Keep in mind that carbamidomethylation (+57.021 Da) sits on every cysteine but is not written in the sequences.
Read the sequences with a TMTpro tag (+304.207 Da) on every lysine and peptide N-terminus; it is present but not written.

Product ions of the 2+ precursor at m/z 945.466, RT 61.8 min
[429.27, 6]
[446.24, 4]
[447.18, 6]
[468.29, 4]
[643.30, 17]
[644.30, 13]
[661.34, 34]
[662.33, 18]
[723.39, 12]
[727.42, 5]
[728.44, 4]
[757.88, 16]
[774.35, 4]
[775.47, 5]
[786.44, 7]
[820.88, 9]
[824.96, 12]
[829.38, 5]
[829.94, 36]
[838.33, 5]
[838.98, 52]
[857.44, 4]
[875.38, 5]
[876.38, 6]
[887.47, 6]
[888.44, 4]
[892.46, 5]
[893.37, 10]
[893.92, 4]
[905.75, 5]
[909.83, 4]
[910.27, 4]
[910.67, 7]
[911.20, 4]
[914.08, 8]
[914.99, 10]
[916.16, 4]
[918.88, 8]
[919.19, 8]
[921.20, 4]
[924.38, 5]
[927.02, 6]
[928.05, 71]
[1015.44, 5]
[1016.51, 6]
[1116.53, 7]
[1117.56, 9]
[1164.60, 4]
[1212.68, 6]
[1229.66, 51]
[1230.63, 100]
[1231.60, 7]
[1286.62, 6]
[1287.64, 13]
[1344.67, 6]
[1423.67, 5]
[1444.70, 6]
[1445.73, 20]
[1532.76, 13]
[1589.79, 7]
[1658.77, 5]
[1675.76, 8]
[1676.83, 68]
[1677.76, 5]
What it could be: {"YTSACQTIGGTSGSPV": "99%"}
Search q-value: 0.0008
Protein match: Serine protease (KY5_5120, A0A291QF06)
Position in protein: 191-206
Protein's organism: Streptomyces formicae
Neutral mass: 1888.917 Da
Termini: one end was not made by the enzyme
Residues whose order the peaks leave open: T2-A4, G10-T11, S12-S14, P15-V16
Matched peaks: 1229.66 [b8] | 661.34 [y8] | 662.33 [y8 iso1] | 643.30 [y8-H2O] | 1675.76 [b14] | 1116.53 [b7] | 1212.68 [b8-NH3] | 1444.70 [b11] | 1286.62 [b9] | 887.47 [b5] | 1658.77 [b14-NH3] | 1015.44 [b6] | 727.42 [b4] | 875.38 [y10] | 446.24 [y5] | 468.29 [b1] | 888.44 [b5 iso1] | 774.35 [y9] | 857.44 [y10-H2O]

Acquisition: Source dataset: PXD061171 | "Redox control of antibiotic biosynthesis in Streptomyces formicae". The sample was obtained from Streptomyces formicae. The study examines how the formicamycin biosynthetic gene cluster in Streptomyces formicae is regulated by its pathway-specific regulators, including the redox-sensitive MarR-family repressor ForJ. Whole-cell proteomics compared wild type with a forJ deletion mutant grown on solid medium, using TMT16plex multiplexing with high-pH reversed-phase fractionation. Conditions of this sample: material: whole-cell biomass; medium: SFM agar; time: 5 days growth. Proteins were proteolysed with trypsin. Spectra from Orbitrap Eclipse, fragmentation method CID. Fragment m/z values are accurate only to about 0.5.